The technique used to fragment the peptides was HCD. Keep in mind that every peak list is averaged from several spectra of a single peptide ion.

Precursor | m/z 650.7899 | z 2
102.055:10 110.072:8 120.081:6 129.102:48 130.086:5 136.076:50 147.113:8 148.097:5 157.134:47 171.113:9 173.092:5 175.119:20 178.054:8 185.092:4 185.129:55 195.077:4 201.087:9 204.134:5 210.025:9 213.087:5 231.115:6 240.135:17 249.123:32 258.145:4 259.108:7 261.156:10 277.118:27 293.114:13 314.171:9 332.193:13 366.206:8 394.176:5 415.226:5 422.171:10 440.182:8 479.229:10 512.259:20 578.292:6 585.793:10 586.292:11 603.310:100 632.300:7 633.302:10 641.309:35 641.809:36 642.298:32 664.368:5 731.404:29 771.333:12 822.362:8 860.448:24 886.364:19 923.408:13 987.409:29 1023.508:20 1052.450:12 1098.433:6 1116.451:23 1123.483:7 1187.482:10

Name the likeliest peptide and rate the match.
LAETDEYM(+15.99)AGGK - confident, 99%

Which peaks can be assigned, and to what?
147.113	y1
204.134	y2
261.156	y3
332.193	y4
479.229	y5
642.298	y6
771.333	y7
886.364	y8
987.409	y9
1116.451	y10
1187.482	y11
185.129	b2
314.171	b3
129.102	y1-H2O
130.086	y1-NH3
415.226	y5-CH4SO
578.292	y6-CH4SO
822.362	y8-CH4SO
923.408	y9-CH4SO
1052.450	y10-CH4SO
1098.433	y10-H2O
1123.483	y11-CH4SO
157.134	a2
102.055	E immonium
136.076	Y immonium